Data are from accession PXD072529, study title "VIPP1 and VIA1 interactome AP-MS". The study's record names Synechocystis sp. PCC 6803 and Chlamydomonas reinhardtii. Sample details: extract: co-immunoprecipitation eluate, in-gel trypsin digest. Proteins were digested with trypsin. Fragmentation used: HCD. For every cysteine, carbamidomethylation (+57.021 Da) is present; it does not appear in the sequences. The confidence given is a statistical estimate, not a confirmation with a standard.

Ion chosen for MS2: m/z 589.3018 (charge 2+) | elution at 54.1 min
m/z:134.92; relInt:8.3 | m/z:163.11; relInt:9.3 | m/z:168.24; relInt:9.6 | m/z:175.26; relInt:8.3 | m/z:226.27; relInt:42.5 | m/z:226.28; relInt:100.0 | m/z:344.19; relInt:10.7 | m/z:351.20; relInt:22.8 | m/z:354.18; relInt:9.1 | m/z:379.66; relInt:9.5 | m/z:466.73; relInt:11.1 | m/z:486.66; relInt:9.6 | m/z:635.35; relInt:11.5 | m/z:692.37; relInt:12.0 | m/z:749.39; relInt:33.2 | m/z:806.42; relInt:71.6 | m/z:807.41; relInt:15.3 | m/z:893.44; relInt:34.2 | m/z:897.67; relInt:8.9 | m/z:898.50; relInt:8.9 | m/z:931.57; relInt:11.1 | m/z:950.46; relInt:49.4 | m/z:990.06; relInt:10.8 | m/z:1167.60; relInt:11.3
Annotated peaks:
y3 +GFK	351.20
y7	635.35
y8 +G	692.37
y9 +G	749.39
y10 +G	806.42
y11 +S	893.44
y12 +G	950.46
y12-H2O(2+)	466.73
b5-H2O	354.18
Candidates: {"GGLGSGGGGGGLGFK": 0.99}
PTMs: none; Formula: C50H80N16O17; Calculated monoisotopic mass: 1176.5887 Da; Precursor error: +0.3 ppm; Backbone bonds with an ion: 7 of 14; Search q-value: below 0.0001; Protein: G-patch domain-containing protein (CHLRE_07g325713v5, A0A2K3DJB7); Organism: Chlamydomonas reinhardtii; Observed mass: 1176.589 Da